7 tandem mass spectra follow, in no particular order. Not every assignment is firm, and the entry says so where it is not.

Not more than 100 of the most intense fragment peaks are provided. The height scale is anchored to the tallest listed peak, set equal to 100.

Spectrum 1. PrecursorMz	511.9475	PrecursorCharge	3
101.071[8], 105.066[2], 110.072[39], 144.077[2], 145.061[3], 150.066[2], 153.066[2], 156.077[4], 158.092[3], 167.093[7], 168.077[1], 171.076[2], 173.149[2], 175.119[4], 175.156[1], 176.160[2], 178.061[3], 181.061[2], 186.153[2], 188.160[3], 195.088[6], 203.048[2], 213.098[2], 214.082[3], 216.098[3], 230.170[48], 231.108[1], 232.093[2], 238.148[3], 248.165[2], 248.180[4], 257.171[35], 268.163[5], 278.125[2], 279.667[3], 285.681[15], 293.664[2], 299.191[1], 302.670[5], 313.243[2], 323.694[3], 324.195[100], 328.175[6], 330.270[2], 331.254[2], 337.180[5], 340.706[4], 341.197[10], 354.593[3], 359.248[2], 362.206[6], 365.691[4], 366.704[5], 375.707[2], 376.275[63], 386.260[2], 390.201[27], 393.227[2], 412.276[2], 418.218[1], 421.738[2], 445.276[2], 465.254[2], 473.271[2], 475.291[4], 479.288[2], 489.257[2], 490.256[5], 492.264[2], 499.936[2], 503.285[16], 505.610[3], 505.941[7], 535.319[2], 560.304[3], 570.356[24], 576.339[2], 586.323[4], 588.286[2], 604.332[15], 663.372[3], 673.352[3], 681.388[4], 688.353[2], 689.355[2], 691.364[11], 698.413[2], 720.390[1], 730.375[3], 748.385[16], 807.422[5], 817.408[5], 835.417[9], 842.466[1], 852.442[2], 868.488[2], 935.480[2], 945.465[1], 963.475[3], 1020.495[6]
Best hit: [TMT6plex]-C[Carbamidomethyl]LTSGSQGHK[TMT6plex] at M+1
Probability: 0.99
Modifications: a TMT 6/10/11-plex tag on the N-terminus, carbamidomethylation on C1 and a TMT 6/10/11-plex tag on K10; Stretches of unproven order: none
Peak annotations: 101.071 = Imm-Q | 110.072 = Imm-H | 145.061 = SG internal | 167.093 = GH-CO internal | 195.088 = GH internal | 214.082 = SGS-H2O internal | 216.098 = SQ internal | 230.170 = intact tag | 232.093 = SGS internal | 257.171 = y2^2 | 285.681 = y3^2 | 341.197 = y4-NH3^2 | 359.248 = y1-NH3 | 362.206 = a1 | 376.275 = y1 | 390.201 = b1 | 393.227 = y5^2 | 421.738 = y6^2 | 465.254 = y7^2 | 475.291 = a2 | 503.285 = b2 | 505.610 = p-H2O^3 | 505.941 = p-NH3^3 | 570.356 = y3 | 576.339 = a3 | 586.323 = b3-H2O | 604.332 = b3 | 663.372 = a4 | 673.352 = b4-H2O | 681.388 = y4-NH3 | 691.364 = b4 | 698.413 = y4 | 720.390 = a5 | 730.375 = b5-H2O | 748.385 = b5 | 807.422 = a6 | 817.408 = b6-H2O | 835.417 = b6 | 842.466 = y6 | 935.480 = a7 | 945.465 = b7-H2O | 963.475 = b7 | 1020.495 = b8

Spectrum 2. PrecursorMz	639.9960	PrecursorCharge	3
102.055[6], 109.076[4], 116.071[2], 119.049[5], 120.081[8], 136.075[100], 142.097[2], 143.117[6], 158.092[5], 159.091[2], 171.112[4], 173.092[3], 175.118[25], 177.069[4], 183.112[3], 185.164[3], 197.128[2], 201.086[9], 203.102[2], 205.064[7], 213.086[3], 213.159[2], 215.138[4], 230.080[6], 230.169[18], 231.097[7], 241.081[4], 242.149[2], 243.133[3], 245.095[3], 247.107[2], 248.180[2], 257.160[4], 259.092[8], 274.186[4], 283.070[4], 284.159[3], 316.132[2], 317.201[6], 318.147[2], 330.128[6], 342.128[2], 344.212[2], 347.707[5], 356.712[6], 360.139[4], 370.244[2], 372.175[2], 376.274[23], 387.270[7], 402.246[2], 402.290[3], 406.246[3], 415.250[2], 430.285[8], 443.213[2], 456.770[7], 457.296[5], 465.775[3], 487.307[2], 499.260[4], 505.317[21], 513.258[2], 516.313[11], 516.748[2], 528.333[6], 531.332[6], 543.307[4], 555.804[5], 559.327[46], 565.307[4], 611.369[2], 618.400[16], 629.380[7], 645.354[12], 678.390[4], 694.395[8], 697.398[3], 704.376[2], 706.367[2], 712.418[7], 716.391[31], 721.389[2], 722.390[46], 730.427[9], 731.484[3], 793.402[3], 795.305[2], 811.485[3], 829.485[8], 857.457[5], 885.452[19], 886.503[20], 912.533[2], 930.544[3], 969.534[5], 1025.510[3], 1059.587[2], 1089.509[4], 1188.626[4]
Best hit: [TMT6plex]-SLEYYM[Oxidation]GLAEELVR
Probability: 0.99
Modifications: a TMT 6/10/11-plex tag on the N-terminus and oxidation on M6; Precursor mass error: -4.9 ppm; Stretches of unproven order: none
Peak annotations: 102.055 = Imm-E | 136.075 = Imm-Y | 143.117 = GL-CO internal | 158.092 = y1-NH3 | 171.112 = GL internal | 173.092 = AE-CO internal | 175.118 = y1 | 177.069 = M[Oxidation]G-CO internal | 185.164 = LV-CO internal | 201.086 = AE internal | 205.064 = M[Oxidation]G internal | 213.159 = LV internal | 215.138 = LE-CO internal | 230.169 = intact tag | 231.097 = EE-CO internal | 241.081 = EE-H2O internal | 242.149 = GLA internal | 243.133 = LE internal | 257.160 = y2-NH3 | 259.092 = EE internal | 274.186 = y2 | 317.201 = b1 | 318.147 = M[Oxidation]GL internal | 330.128 = AEE internal | 370.244 = y3-NH3 | 372.175 = EEL internal | 387.270 = y3 | 402.290 = a2 | 430.285 = b2 | 443.213 = LAEE internal | 516.313 = y4 | 531.332 = a3 | 559.327 = b3 | 645.354 = y5 | 694.395 = a4 | 704.376 = b4-H2O | 716.391 = y6 | 722.390 = b4 | 857.457 = a5 | 885.452 = b5 | 886.503 = y8 | 969.534 = y9-CH4SO | 1025.510 = b7-CH4SO | 1089.509 = b7

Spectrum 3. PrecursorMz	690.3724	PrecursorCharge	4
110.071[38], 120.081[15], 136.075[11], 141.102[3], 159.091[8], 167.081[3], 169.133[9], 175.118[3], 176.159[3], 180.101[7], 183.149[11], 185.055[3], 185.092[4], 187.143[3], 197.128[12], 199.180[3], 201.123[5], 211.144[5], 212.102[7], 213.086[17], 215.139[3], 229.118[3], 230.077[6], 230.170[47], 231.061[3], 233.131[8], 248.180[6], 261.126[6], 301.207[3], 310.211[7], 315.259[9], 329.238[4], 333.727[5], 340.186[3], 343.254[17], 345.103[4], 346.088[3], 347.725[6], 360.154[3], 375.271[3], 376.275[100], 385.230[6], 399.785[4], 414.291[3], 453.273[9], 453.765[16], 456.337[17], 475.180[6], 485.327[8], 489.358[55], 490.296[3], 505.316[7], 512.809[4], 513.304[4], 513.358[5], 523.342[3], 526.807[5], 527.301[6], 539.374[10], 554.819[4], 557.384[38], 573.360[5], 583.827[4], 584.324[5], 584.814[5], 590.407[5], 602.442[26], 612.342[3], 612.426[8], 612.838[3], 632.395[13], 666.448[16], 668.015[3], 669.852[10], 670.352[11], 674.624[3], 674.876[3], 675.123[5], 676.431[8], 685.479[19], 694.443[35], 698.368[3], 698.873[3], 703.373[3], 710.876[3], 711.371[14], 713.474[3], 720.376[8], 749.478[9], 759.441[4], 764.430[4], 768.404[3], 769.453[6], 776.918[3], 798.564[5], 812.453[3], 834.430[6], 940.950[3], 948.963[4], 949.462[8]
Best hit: [TMT6plex]-IITHPNFN[Deamidated]GNTLDNDIM[Oxidation]LIK[TMT6plex]
Probability: 0.50
Runners-up: [TMT6plex]-IITHPNFNGN[Deamidated]TLDNDIM[Oxidation]LIK[TMT6plex] (prob. 0.35); [TMT6plex]-IITHPN[Deamidated]FNGNTLDNDIM[Oxidation]LIK[TMT6plex] (prob. 0.10)
The site of the modification is ambiguous.
Peak annotations, assuming the first: 110.071 = Imm-H | 120.081 = Imm-F | 187.143 = IT-CO internal | 197.128 = IT-H2O internal | 201.123 = LD-CO internal | 212.102 = PN internal | 215.139 = IT internal | 229.118 = LD internal | 230.077 = DN internal | 230.170 = intact tag | 233.131 = IM[Oxidation]-CO internal | 261.126 = IM[Oxidation] internal | 315.259 = a1 | 343.254 = b1 | 345.103 = DND internal | 347.725 = b4^2 | 376.275 = y1 | 453.273 = b6^2 | 456.337 = b2 | 489.358 = y2 | 526.807 = b7^2 | 539.374 = b3-H2O | 557.384 = b3 | 584.324 = b8^2 | 602.442 = y3 | 666.448 = a4 | 669.852 = b10^2 | 670.352 = b10^2 M+1 | 676.431 = b4-H2O | 685.479 = y4-CH4SO | 694.443 = b4 | 711.371 = b11-H2O^2 | 720.376 = b11^2 | 749.478 = y4 | 776.918 = b12^2 | 798.564 = y5-CH4SO | 834.430 = b13^2 | 948.963 = b15^2 | 949.462 = b15^2 M+1

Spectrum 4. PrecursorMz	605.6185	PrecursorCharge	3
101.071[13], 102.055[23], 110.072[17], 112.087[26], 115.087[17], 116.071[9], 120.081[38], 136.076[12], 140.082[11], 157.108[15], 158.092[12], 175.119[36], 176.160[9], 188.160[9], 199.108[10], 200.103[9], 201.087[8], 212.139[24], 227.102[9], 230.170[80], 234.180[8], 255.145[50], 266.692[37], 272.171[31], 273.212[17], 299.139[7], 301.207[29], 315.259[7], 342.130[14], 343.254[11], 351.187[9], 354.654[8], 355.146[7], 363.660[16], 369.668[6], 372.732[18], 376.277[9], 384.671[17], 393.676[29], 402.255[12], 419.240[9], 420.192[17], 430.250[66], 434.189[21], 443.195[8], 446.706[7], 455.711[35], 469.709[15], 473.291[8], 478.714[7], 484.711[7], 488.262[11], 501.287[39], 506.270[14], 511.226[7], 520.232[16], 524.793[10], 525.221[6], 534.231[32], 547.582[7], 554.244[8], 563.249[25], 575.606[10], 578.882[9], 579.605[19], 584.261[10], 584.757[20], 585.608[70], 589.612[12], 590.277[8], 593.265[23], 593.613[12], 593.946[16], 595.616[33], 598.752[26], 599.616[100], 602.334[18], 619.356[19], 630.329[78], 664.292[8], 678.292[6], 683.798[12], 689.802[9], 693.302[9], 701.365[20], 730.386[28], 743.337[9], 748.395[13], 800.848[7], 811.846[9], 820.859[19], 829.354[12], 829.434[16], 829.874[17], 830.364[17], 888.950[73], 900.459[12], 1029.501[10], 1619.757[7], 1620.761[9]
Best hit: [TMT6plex]-AEAEAQAEELSFPR, carrying a calcium ion in place of two protons (+37.947 Da) at an undetermined site
Probability: 0.90
Peak annotations: 101.071 = Imm-Q | 102.055 = Imm-E | 112.087 = Imm-R-NH3 | 120.081 = Imm-F | 157.108 = y1-H2O | 158.092 = y1-NH3 | 175.119 = y1 | 230.170 = intact tag | 255.145 = y2-NH3 | 272.171 = y2 | 273.212 = a1 | 301.207 = b1 | 384.671 = y6-H2O^2 | 393.676 = y6^2 | 402.255 = a2 | 419.240 = y3 | 430.250 = b2 | 473.291 = a3 | 484.711 = y8-H2O^2 | 488.262 = y4-H2O | 501.287 = b3 | 506.270 = y4 | 584.261 = y10-H2O^2 | 593.265 = y10^2 | 599.616 = p-H2O^3 | 602.334 = y5-NH3 | 619.356 = y5 | 630.329 = b4 | 693.302 = y12^2 | 701.365 = b5 | 900.459 = b7 | 1029.501 = b8

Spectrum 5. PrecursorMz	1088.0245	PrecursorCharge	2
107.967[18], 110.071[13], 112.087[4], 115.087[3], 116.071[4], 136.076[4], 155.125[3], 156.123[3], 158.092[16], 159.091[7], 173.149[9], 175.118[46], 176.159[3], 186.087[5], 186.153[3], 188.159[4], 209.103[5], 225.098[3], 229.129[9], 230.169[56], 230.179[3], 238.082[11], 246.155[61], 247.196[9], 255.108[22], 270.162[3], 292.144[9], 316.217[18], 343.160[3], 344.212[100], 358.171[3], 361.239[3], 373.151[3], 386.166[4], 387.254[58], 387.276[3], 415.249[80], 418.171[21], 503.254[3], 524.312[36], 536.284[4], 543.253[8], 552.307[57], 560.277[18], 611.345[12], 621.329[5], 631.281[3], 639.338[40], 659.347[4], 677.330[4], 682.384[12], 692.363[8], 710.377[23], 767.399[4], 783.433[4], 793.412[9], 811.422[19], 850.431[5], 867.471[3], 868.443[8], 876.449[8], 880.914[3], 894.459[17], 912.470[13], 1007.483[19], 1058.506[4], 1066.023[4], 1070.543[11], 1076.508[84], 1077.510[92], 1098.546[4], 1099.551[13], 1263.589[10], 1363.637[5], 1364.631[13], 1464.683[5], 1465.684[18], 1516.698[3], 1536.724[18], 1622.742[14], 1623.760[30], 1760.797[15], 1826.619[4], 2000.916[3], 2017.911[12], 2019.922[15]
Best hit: [TMT6plex]-NAHSATTWSGQ[Ammonia-loss]YVGGAEAR
Probability: 0.45
Runners-up: none of these (prob. 0.55)
Peak annotations: 110.071 = Imm-H | 112.087 = Imm-R-NH3 | 136.076 = Imm-Y | 158.092 = y1-NH3 | 159.091 = Imm-W | 175.118 = y1 | 186.087 = GGA internal | 209.103 = AH internal | 225.098 = HS internal | 229.129 = y2-NH3 | 230.169 = intact tag | 246.155 = y2 | 316.217 = a1 | 344.212 = b1 | 358.171 = y3-NH3 | 387.254 = a2 | 415.249 = b2 | 503.254 = y5 | 524.312 = a3 | 543.253 = y6-NH3 | 552.307 = b3 | 560.277 = y6 | 611.345 = a4 | 621.329 = b4-H2O | 639.338 = b4 | 659.347 = y7 | 677.330 = b11^2 | 682.384 = a5 | 692.363 = b5-H2O | 710.377 = b5 | 783.433 = a6 | 793.412 = b6-H2O | 811.422 = b6 | 880.914 = y17^2 | 894.459 = b7-H2O | 912.470 = b7 | 1077.510 = y11 | 1098.546 = b8 | 1263.589 = y12 | 1364.631 = y13 | 1465.684 = y14 | 1516.698 = b12 | 1536.724 = y15 | 1623.760 = y16 | 1760.797 = y17 | 2000.916 = b18

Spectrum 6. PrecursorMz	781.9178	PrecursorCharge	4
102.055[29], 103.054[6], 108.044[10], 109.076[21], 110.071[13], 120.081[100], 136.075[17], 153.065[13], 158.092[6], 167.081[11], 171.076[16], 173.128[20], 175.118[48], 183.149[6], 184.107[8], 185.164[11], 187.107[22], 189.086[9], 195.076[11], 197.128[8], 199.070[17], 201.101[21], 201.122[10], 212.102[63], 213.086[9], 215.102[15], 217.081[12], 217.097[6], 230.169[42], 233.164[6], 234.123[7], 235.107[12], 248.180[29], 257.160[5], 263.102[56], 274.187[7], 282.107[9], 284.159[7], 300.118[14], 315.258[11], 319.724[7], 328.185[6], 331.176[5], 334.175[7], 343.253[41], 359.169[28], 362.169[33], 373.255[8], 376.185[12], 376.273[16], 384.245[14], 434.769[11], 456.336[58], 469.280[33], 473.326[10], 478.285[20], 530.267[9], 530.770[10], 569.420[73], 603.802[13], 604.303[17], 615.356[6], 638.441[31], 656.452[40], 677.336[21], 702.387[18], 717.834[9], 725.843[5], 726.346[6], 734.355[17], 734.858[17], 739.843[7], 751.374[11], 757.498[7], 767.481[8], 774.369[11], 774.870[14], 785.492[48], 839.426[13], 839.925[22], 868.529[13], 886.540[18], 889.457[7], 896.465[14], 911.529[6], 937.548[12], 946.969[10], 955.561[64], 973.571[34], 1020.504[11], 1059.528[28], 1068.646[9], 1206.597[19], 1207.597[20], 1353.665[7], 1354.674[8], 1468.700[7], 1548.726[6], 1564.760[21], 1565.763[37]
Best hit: [TMT6plex]-LILSETSIFDVLPNFFYH[Carbamidomethyl]SNQVVR
Probability: 0.90
Modifications: a TMT 6/10/11-plex tag on the N-terminus and carbamidomethylation on H18; Precursor mass error: -5.6 ppm; Stretches of unproven order: I8-V11, N20-Q21
Peak annotations: 102.055 = Imm-E | 110.071 = Imm-H | 120.081 = Imm-F | 136.075 = Imm-Y | 158.092 = y1-NH3 | 171.076 = TS-H2O internal | 173.128 = LS-CO internal | 175.118 = y1 | 184.107 = PN-CO internal | 187.107 = DV-CO internal | 189.086 = TS internal | 199.070 = SE-H2O internal | 201.122 = LS internal | 212.102 = PN internal | 215.102 = DV internal | 217.081 = SE internal | 230.169 = intact tag | 235.107 = FD-CO internal | 257.160 = y2-NH3 | 263.102 = FD internal | 274.187 = y2 | 315.258 = a1 | 328.185 = DVL internal | 343.253 = b1 | 359.169 = PNF internal | 362.169 = FDV internal | 373.255 = y3 | 376.185 = IFD internal | 456.336 = b2 | 530.267 = y8^2 | 530.770 = y8^2 M+1 | 569.420 = b3 | 603.802 = y9^2 | 604.303 = y9^2 M+1 | 615.356 = y5 | 638.441 = b4-H2O | 656.452 = b4 | 677.336 = y10^2 | 702.387 = y6 | 725.843 = y11-NH3^2 | 726.346 = y11-NH3^2 M+1 | 734.355 = y11^2 | 734.858 = y11^2 M+1 | 757.498 = a5 | 767.481 = b5-H2O | 774.369 = y12-NH3^2 | 774.870 = y12-NH3^2 M+1 | 785.492 = b5 | 839.426 = y13^2 | 839.925 = y13^2 M+1 | 868.529 = b6-H2O | 886.540 = b6 | 896.465 = y7 | 955.561 = b7-H2O | 973.571 = b7 | 1059.528 = y8 | 1068.646 = b8-H2O | 1206.597 = y9 | 1207.597 = y9 M+1 | 1353.665 = y10 | 1354.674 = y10 M+1 | 1564.760 = y12 | 1565.763 = y12 M+1

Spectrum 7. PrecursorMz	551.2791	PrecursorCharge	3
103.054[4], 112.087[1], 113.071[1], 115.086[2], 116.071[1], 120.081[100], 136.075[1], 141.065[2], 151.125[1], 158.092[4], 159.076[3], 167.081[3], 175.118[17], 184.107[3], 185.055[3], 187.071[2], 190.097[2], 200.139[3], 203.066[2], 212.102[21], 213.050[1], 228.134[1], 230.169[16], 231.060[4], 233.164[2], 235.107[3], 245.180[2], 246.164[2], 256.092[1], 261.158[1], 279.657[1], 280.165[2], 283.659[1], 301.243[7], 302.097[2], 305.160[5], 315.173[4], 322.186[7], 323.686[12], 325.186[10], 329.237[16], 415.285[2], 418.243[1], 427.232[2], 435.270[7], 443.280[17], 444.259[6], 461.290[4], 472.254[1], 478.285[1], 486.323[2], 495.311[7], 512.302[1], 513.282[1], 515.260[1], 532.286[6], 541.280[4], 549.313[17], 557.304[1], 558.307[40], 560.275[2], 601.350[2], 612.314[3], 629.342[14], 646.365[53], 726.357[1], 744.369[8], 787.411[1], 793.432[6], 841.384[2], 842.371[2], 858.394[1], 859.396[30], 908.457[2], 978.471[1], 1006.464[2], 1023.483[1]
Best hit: [TMT6plex]-VNN[Deamidated]ADDFPNLFR
Probability: 0.70
Runners-up: [TMT6plex]-VN[Deamidated]NADDFPNLFR (prob. 0.25)
The site of the modification is ambiguous.
Peak annotations, assuming the first: 112.087 = Imm-R-NH3 | 120.081 = Imm-F | 158.092 = y1-NH3 | 159.076 = N[Deamidated]A-CO internal | 175.118 = y1 | 184.107 = PN-CO internal | 187.071 = N[Deamidated]A internal | 200.139 = NL-CO internal | 203.066 = DD-CO internal | 212.102 = PN internal | 228.134 = NL internal | 230.169 = intact tag | 231.060 = DD internal | 233.164 = LF-CO internal | 261.158 = LF internal | 301.243 = a1 | 302.097 = N[Deamidated]AD internal | 305.160 = y2-NH3 | 315.173 = y5-NH3^2 | 322.186 = y2 | 323.686 = y5^2 | 325.186 = PNL internal | 329.237 = b1 | 415.285 = a2 | 418.243 = y3-NH3 | 435.270 = y3 | 443.280 = b2 | 472.254 = FPNL internal | 532.286 = y4-NH3 | 541.280 = b3-NH3 | 549.313 = y4 | 558.307 = b3 | 601.350 = a4 | 612.314 = b4-NH3 | 629.342 = b4 | 646.365 = y5 | 726.357 = b5-H2O | 744.369 = b5 | 793.432 = y6 | 841.384 = b6-H2O | 842.371 = b6-NH3 | 859.396 = b6 | 908.457 = y7 | 978.471 = a7 | 1006.464 = b7 | 1023.483 = y8

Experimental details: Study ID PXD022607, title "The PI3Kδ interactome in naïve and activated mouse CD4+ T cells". Biological source: Mus musculus. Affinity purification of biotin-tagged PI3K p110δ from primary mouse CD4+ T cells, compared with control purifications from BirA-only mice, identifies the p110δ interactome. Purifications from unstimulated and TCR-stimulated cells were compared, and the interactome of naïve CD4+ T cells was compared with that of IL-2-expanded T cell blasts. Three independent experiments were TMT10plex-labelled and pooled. Conditions of this sample: material: CD4+ T cell blasts; extract: streptavidin affinity purification; mixed: p110δ-AviTag vs control pull-down, unstimulated vs TCR-stimulated. The digest was prepared with trypsin. Instrument = Q Exactive Plus; fragmentation = HCD.